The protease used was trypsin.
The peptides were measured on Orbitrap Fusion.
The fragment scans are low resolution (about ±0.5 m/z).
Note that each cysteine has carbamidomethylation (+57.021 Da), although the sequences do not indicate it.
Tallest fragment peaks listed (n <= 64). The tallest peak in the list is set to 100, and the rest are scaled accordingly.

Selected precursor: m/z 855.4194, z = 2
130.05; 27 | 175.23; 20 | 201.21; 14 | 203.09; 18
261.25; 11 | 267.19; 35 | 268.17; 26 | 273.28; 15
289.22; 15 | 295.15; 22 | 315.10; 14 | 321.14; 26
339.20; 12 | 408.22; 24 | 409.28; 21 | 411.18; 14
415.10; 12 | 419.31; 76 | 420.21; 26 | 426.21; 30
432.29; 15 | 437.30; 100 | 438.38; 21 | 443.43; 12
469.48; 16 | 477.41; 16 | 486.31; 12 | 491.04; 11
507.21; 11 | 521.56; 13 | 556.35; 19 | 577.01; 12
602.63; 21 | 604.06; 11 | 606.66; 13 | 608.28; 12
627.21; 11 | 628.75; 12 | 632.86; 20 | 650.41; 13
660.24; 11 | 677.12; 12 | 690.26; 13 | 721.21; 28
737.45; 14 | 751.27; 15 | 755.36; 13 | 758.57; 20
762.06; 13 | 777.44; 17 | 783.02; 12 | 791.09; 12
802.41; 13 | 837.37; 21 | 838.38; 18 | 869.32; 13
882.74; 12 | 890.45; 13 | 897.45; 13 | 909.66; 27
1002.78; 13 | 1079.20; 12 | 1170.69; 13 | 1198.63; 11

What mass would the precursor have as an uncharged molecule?
1708.824 Da, which is the difference m/z − 1.00728 multiplied by 2.

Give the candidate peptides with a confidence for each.
* M[+15.9949]FMDFLTSLSIFGGK (90%)
* MFM[+15.9949]DFLTSLSIFGGK (10%)

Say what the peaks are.
y3 (261.25) | y6 (608.28) | y9 (909.66) | b2 (295.15) | b3 (426.21) | a2 (267.19) | a5 (660.24) | y4 or b3-H2O (408.22)

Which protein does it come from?
(thale cress) hypothetical protein (AT9943_LOCUS8433, A0A7G2EF98), residues 207 to 221 (not unique: other genes encoding it, 4).

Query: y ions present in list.
y3, y6 and y9.